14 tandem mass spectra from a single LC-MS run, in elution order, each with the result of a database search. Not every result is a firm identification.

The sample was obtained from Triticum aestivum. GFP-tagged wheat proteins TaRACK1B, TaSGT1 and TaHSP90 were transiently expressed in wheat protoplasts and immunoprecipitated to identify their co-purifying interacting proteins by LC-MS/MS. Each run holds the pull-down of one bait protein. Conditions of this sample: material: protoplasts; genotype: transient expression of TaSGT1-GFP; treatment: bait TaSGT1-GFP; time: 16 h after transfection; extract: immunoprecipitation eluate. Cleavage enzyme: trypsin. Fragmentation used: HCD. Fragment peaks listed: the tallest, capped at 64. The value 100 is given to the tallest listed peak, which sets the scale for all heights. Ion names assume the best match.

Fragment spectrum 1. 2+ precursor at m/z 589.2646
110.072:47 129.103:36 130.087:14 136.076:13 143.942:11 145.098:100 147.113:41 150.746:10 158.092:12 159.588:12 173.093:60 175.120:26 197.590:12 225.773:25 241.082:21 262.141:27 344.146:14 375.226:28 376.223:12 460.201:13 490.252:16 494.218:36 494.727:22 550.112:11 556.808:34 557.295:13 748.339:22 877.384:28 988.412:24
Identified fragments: y1 +K 147.113; y2 +D 262.141; y3 +L 375.226; y4 +D 490.252; y6 +EE 748.339; y7 +E 877.384; b2 +TA 173.093; y1-H2O 129.103; y1-NH3 130.087; y8-NH3 988.412; y8-H2O^2 494.218; a2 145.098; int DLD 344.146
Possible peptides:
- TAQEEEDLDK (prob. 99%)
Explained intensity: 60%

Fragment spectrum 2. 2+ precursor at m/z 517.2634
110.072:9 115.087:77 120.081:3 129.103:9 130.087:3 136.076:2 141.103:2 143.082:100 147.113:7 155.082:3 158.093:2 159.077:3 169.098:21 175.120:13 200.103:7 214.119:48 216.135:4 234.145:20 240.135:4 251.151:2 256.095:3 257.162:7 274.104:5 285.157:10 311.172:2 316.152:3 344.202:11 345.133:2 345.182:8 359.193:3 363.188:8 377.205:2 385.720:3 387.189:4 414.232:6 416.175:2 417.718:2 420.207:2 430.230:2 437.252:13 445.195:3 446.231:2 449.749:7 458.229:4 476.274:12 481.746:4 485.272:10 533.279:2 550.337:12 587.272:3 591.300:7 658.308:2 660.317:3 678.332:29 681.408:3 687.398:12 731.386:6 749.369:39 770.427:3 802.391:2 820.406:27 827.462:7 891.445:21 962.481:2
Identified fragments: y1 +K 147.113; y2 +S 234.145; y3 +E 363.188; y4 +L 476.274; y5 +D 591.300; y6 +S 678.332; y7 +A 749.369; y8 +A 820.406; y9 +A 891.445; y9^2 446.231; y10 +A 962.481; y10^2 481.746; b2 +AA 143.082; b3 +A 214.119; b4 +A 285.157; y1-H2O 129.103; y1-NH3 130.087; y2-H2O 216.135; y6-H2O 660.317; y8-H2O 802.391; a2 115.087; a4 257.162; int AS 159.077; int ASD-H2O 256.095; int ASD 274.104; int SDL 316.152; int ASDL 387.189; int SDLE 445.195
Possible peptides:
- AAAAASDLESK (prob. 99%)
Explained intensity: 70%

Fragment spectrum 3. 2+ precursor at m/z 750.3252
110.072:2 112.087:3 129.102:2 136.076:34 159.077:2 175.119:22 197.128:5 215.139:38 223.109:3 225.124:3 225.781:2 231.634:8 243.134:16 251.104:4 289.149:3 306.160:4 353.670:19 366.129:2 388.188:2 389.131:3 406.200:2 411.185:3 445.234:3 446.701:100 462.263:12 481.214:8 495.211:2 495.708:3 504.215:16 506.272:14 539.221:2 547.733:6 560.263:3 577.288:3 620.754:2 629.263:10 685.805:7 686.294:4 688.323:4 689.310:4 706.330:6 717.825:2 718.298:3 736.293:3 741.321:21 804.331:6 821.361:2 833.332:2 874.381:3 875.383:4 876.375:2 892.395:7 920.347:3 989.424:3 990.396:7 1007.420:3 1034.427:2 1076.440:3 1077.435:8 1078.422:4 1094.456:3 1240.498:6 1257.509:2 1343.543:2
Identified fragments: y1 +R 175.119; y3 +MR 462.263; y4 +D 577.288; y5 +E 706.330; y6 +D 821.361; y6^2 411.185; y7 +A 892.395; y7^2 446.701; y8 +D 1007.420; y8^2 504.215; y9 +S 1094.456; y9^2 547.733; y10 +Y 1257.509; y10^2 629.263; y11^2 +I 685.805; b2 +EI 243.134; b3 +Y 406.200; y3-NH3 445.234; y4-NH3 560.263; y5-H2O 688.323; y5-NH3 689.310; y6-NH3 804.331; y7-H2O 874.381; y8-NH3 990.396; y8-H2O^2 495.211; y9-H2O 1076.440; y9-NH3 1077.435; y9-NH3^2 539.221; y10-NH3 1240.498; y10-NH3^2 620.754; b2-H2O 225.124; b3-H2O 388.188; a2 215.139; parent-H2O^2 741.321; int YS-CO 223.109; int YS 251.104; int YSD 366.129; int SDAD 389.131; imm(R-NH3) 112.087; imm(Y) 136.076
Possible peptides:
- EIYSDADEDMRR (prob. 99%)
Explained intensity: 78%

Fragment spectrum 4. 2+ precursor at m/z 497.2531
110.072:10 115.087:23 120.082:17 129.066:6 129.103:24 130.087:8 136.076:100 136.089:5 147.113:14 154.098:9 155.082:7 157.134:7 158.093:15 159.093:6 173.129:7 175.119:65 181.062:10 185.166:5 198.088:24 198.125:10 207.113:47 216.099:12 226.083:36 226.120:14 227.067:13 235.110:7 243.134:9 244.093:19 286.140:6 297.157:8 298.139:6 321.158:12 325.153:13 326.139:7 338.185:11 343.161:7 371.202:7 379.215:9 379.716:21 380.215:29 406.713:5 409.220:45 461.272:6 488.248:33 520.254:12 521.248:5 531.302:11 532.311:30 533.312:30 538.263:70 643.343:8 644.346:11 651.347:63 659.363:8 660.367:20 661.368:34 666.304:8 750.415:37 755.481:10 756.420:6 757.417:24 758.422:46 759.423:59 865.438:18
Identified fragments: y1 +R 175.119; y2 +Y 338.185; y3 +A 409.220; y4 +E 538.263; y5 +L 651.347; y6 +V 750.415; y7 +D 865.438; b2 +QD 244.093; b3 +V 343.161; y1-NH3 158.093; y2-NH3 321.158; y4-H2O 520.254; b2-H2O 226.083; b2-NH3 227.067; b3-H2O 325.153; b3-NH3 326.139; a2 216.099; parent-H2O^2 488.248; int AY-CO 207.113; int AY 235.110; int LE 243.134; imm(Y) 136.076
Possible peptides:
- QDVLEAYR (prob. 98%)
Explained intensity: 52%

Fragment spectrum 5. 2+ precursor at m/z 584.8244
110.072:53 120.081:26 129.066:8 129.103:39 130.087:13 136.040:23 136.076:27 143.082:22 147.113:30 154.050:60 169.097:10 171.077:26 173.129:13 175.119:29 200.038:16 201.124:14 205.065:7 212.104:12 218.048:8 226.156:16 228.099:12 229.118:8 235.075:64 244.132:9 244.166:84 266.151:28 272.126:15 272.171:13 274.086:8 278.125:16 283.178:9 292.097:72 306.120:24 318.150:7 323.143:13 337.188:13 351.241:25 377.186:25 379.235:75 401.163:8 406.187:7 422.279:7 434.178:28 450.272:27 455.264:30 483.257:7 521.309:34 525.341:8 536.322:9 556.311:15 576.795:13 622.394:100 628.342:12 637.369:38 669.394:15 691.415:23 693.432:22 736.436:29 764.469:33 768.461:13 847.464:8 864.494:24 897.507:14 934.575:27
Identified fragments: y1 +K 147.113; y2 +P 244.166; y5 +PAI 525.341; y6 +P 622.394; y7 +A 693.432; y8 +A 764.469; y10 +GL 934.575; b2 +SM(+15.99) 235.075; b3 +G 292.097; y1-H2O 129.103; y1-NH3 130.087; y2-H2O 226.156; b2-CH4SO 171.077; b3-CH4SO 228.099; b3-H2O 274.086; b6-CH4SO 483.257; int APP 266.151; int M(+15.99)GL 318.150; int AAPP 337.188; int PPAI 379.235
Possible peptides:
- SM(+15.99)GLAAPPAIPK (prob. 99%)
Explained intensity: 45%

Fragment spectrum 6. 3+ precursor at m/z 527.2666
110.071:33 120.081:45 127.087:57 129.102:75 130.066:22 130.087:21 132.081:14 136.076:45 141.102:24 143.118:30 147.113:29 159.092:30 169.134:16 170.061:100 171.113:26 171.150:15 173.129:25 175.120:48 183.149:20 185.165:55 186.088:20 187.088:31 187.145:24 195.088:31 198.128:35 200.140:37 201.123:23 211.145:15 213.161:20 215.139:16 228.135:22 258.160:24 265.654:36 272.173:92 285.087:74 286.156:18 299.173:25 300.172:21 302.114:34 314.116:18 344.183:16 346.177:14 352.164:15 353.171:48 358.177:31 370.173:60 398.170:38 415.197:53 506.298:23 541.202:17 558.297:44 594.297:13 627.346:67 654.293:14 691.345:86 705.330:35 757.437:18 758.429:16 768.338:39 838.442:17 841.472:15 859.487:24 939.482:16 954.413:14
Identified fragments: y1 +K 147.113; y5 594.297; y6 +P 691.345; y6^2 346.177; b2 +LS 201.123; b5 +M(+15.99)PI 558.297; y1-H2O 129.102; y1-NH3 130.087; y6-CH4SO 627.346; a2 173.129
Possible peptides:
- LSM(+15.99)PIMISPTAM(+15.99)QK (prob. 65%)
- LSMPIM(+15.99)ISPTAM(+15.99)QK (prob. 25%)

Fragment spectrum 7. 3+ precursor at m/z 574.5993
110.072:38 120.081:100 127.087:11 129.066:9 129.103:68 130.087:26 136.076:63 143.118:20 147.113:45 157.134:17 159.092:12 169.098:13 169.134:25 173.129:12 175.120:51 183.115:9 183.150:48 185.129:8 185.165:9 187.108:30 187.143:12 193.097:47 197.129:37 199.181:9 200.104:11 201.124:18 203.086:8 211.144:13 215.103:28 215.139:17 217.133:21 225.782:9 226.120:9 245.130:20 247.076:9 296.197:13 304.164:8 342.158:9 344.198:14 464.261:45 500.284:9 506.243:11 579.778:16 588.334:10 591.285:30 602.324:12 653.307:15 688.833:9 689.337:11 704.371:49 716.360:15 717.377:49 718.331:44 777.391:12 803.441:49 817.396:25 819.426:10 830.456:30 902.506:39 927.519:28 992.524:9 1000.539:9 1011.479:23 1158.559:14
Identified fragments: y1 +R 175.120; y2 +E 304.164; y5 +HNY 718.331; y6 +V 817.396; y8 +GH 1011.479; y8^2 506.243; y9 +F 1158.559; y9^2 579.778; y10^2 +F 653.307; y11^2 +A 688.833; b2 +VD 215.103; a2 187.108; int FGH 342.158; imm(H) 110.072; imm(F) 120.081; imm(Y) 136.076; y11^2 iso1 689.337
Possible peptides:
- VDMAFFGHVHNYER (prob. 99%)
Explained intensity: 33%

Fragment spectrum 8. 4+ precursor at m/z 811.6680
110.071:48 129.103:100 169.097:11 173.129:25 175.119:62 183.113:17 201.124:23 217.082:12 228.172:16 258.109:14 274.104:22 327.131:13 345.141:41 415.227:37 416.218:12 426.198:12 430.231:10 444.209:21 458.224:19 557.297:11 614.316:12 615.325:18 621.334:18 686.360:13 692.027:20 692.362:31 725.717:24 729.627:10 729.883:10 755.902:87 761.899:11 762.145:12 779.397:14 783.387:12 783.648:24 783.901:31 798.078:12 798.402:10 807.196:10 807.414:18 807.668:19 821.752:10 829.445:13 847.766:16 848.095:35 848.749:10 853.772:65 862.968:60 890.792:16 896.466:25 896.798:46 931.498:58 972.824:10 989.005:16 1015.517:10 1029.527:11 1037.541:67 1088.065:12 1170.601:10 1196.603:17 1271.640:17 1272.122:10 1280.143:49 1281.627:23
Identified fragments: y1 +R 175.119; y6 829.445; y6^2 415.227; y12^2 755.902; y14^2 +TL 862.968; y15^2 +H 931.498; y15^3 621.334; y16^2 +D 989.005; y17^2 +P 1037.541; y17^3 692.027; y18^2 +T 1088.065; y18^3 725.717; y22^2 1280.143; y22^3 853.772; y23^3 +K 896.466; b2 +IS 201.124; b5 +EGA 458.224; b6 +V 557.297; b12 1170.601; y22-NH3^2 1271.640; b2-H2O 183.113; a2 173.129; a5 430.231; parent-NH3^4 807.414; int PA 169.097; int SE 217.082; int VK 228.172; int EGA 258.109; int SEG 274.104; int SEGA 345.141; imm(H) 110.071; y17^3 iso1 692.362; parent-NH3^4 iso1 807.668; y23^3 iso1 896.798
Possible peptides:
- ISEGAVKPASETPDHTLPLAWVDRYPTHR (prob. 90%)
Explained intensity: 66%

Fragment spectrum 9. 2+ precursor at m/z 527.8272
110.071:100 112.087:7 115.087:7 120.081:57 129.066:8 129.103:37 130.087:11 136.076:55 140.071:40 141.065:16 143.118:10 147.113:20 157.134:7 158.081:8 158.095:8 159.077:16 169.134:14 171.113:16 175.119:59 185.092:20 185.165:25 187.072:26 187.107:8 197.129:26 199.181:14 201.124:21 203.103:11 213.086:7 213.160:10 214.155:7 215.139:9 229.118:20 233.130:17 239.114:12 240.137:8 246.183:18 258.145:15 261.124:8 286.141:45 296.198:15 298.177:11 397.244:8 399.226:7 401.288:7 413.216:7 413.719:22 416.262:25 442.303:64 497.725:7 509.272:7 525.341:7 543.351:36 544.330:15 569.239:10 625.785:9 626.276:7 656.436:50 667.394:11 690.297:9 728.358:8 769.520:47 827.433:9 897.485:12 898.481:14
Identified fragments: y1 +K 147.113; y2 +V 246.183; y4 +PV 442.303; y5 +T 543.351; y6 +I 656.436; y7 +L 769.520; b2 +AD 187.072; b3 +V 286.141; b4 +L 399.226; y1-H2O 129.103; y1-NH3 130.087; y5-H2O 525.341; a2 159.077; a3 258.145; int PVV 296.198; int TPV 298.177; int TPVV 397.244
Possible peptides:
- ADVLITPVVK (prob. 99%)
Explained intensity: 35%

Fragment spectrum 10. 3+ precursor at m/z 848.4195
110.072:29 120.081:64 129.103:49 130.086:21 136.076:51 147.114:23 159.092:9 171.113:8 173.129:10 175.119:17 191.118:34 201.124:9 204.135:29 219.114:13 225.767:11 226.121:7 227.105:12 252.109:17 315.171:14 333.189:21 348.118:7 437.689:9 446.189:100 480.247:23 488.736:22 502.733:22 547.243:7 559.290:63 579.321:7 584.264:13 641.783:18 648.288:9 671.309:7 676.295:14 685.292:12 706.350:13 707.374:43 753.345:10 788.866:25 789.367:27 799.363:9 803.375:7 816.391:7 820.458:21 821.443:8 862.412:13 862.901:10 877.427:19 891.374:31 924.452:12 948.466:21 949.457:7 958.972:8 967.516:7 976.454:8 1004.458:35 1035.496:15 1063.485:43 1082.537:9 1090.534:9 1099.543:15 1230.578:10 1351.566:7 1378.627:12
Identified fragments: y1 +K 147.114; y2 +G 204.135; y4 +FE 480.247; y5 +V 579.321; y7 +GA 707.374; y8 +I 820.458; y9 +F 967.516; y10 +D 1082.537; b2 +AF 219.114; b9^2 559.290; b13^2 788.866; b14^2 +F 862.412; y1-H2O 129.103; y1-NH3 130.086; y3-H2O 315.171; y19-NH3^2 1090.534; b9-H2O 1099.543; a2 191.118; imm(F) 120.081; b13^2 iso1 789.367
Possible peptides:
- AFQKEERVEETNDFIGAVFEGK (prob. 90%)
Explained intensity: 41%
Probably co-isolated: NHSHATQDLYDSIDAGNFPEWK, charge 3, m/z 849.05; its peaks: b2 252.109; b6 648.288; y7 877.427; b8 891.374; y8 948.466; b9 1004.458; y9 1063.485; y12 1378.627

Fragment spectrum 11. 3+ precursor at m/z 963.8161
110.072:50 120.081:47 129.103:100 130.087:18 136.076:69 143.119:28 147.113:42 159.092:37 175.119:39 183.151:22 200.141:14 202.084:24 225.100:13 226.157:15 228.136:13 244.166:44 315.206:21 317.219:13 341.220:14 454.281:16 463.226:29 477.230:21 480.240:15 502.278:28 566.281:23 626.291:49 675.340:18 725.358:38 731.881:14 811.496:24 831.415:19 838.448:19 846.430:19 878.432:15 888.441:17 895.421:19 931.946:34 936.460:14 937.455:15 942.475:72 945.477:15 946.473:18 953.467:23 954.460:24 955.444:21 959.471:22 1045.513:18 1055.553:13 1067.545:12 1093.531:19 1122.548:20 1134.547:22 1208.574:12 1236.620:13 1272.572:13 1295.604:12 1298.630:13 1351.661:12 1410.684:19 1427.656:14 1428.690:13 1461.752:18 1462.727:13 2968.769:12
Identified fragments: y1 +K 147.113; y3 +GI 317.219; y4 +H 454.281; y7 +PFL 811.496; y9 +DE 1055.553; y11 +NE 1298.630; y12 +E 1427.656; b2 +SH 225.100; b9 888.441; b10 +A 959.471; b10^2 480.240; b11 +Y 1122.548; b13^2 +LN 675.340; b14 +L 1462.727; b14^2 731.881; y1-H2O 129.103; y1-NH3 130.087; int LGG 228.136; int LNL 341.220; imm(H) 110.072; imm(F) 120.081; imm(Y) 136.076
Possible peptides:
- SHTHPLGGTAYLNLENEDEPFLHGIK (prob. 90%)
Explained intensity: 38%

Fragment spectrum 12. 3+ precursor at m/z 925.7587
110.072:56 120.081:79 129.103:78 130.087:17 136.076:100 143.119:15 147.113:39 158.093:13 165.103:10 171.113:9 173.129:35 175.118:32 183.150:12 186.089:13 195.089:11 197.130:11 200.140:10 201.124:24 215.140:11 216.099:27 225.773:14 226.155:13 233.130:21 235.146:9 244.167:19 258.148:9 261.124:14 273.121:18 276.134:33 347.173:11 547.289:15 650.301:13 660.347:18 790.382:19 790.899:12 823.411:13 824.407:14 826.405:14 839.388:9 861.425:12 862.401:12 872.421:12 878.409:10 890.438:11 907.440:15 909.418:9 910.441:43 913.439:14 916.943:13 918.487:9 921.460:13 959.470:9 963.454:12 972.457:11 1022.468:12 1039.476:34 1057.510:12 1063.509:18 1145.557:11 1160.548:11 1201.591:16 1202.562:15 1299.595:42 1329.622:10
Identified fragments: y1 +R 175.118; y6 660.347; y7 +Y 823.411; y8 +S 910.441; y9 +E 1039.476; y10 +Y 1202.562; y11 +P 1299.595; y11^2 650.301; b7 913.439; b11 1329.622; y1-NH3 158.093; y9-NH3 1022.468; int NGT 273.121; imm(F) 120.081; imm(Y) 136.076; y7 iso1 824.407
Possible peptides:
- KTYPFEFSTVEM(+15.99)PYESYNGTNVR (prob. 90%)
Explained intensity: 37%

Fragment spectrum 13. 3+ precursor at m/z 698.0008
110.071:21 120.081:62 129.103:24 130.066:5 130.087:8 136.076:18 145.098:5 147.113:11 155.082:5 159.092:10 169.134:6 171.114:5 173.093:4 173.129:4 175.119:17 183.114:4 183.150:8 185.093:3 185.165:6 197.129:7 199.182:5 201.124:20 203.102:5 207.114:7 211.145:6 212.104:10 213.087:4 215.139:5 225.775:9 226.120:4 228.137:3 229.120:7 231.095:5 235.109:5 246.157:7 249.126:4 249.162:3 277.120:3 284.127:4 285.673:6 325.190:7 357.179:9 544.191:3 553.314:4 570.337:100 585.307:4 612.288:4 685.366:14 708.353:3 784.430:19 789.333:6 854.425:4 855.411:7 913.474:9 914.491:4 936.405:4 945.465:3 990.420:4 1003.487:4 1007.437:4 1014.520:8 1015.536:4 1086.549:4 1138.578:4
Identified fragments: y1 +R 175.119; y2 +A 246.157; y5 +PNI 570.337; y5^2 285.673; y6 +D 685.366; y7 +V 784.430; y8 +E 913.474; y9 +T 1014.520; b2 +VE 229.120; b3 +Q 357.179; b6 +WMD 789.333; b7 +F 936.405; b8 +A 1007.437; y5-NH3 553.314; y11-H2O 1138.578; b8-NH3 990.420; a2 201.124; int AT-CO 145.098; int AT-H2O 155.082; int AT 173.093; int DP-CO 185.093; int PN 212.104; int DP 213.087; int NI 228.137; int PNI 325.190; imm(F) 120.081; imm(W) 159.092
Possible peptides:
- VEQWMDFAATEVDPNIAR (prob. 99%)
Explained intensity: 60%

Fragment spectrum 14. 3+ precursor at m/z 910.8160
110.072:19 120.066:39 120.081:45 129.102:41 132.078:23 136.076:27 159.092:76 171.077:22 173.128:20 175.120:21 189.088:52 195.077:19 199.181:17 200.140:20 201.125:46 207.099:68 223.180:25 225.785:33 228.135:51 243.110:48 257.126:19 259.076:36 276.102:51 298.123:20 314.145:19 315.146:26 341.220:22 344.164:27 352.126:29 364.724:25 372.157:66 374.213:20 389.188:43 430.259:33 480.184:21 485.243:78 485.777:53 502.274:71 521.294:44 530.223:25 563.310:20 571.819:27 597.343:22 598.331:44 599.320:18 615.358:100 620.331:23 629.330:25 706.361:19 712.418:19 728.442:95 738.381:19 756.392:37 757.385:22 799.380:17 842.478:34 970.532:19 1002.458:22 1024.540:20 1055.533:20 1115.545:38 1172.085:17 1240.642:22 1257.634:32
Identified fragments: y1 +T 120.066; y2 +S 207.099; b2 +QM(+15.99) 276.102; b3 +I 389.188; b4 +I 502.274; b5 +L 615.358; b6 +L 728.442; b7 +N 842.478; b8 +Q 970.532; b11 +ATD 1257.634; y2-H2O 189.088; y10-H2O 1002.458; y11-H2O 1115.545; b2-NH3 259.076; b3-NH3 372.157; b4-NH3 485.243; b5-H2O 597.343; b5-NH3 598.331; b9-NH3 1024.540; b11-NH3 1240.642; int SL-CO 173.128; int LN-CO 200.140; int SL 201.125; int LN 228.135; int NQ 243.110; int QQ 257.126; int NQA 314.145; int WQ 315.146; int LLN 341.220; int M(+15.99)II 374.213; imm(W) 159.092
Possible peptides:
- QM(+15.99)IILLNQATDIINLWQQGGGSLST (prob. 90%)
Explained intensity: 61%